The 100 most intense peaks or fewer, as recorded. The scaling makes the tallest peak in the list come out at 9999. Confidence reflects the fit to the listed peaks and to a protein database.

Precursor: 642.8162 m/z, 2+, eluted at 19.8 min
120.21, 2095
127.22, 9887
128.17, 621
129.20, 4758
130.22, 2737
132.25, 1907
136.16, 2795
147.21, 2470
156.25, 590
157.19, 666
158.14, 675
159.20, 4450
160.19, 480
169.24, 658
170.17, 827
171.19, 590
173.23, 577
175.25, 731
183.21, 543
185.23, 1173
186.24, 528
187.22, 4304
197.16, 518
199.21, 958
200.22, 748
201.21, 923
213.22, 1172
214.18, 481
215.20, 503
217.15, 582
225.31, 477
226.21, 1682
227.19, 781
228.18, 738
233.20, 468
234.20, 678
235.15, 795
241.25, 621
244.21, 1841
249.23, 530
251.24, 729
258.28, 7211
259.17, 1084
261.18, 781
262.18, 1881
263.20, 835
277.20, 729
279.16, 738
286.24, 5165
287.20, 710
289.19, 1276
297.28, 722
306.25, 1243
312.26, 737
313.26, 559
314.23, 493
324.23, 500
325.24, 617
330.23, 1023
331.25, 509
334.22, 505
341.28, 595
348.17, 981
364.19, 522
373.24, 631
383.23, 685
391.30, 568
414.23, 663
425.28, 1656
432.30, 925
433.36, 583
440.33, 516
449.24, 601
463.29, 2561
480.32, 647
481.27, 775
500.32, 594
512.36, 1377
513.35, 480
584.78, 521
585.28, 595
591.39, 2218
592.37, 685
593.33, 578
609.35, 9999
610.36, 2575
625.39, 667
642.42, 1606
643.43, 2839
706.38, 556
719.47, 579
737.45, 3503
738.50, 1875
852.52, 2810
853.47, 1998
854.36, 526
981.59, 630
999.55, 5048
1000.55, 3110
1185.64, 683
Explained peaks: [(147.21, "y(1)"), (262.18, "y(2)"), (425.28, "y(3)"), (512.36, "y(4)"), (609.35, "y(5)"), (737.45, "y(6)"), (852.52, "y(7)"), (999.55, "y(8)"), (500.32, "y(8) 2+"), (1185.64, "y(9)"), (286.24, "b(2)"), (129.20, "y(1)-H2O"), (244.21, "y(2)-H2O"), (591.39, "y(5)-H2O"), (719.47, "y(6)-H2O"), (981.59, "y(8)-H2O"), (258.28, "a(2)"), (120.21, "imm(F)"), (136.16, "imm(Y)"), (159.20, "imm(W)"), (513.35, "y(4) iso1"), (610.36, "y(5) iso1"), (738.50, "y(6) iso1"), (1000.55, "y(8) iso1")]
Best candidate: VWFDKPSYDK (99%)
Mods: none | Formula: C62H85N13O17 | Theoretical neutral mass: 1283.6186 Da | Error: -0.6 ppm | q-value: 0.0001 | Source protein: Probable elongation factor 1-delta isoform X1 (409015, A0A7M7IGZ1) | Location: 11-20 | Taxon: Apis mellifera | Observed mass: 1283.618 Da | Order taken from the database: none

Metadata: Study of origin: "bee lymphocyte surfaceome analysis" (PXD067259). The specimen is from Apis mellifera. The sample: material: hemocytes; extract: cell-surface tryptic shaving peptides. The digestion used trypsin. For these measurements the instrument was Orbitrap Exploris 240 and fragmentation was done by HCD. Fragments were measured at unit resolution, so match them within 0.5 m/z.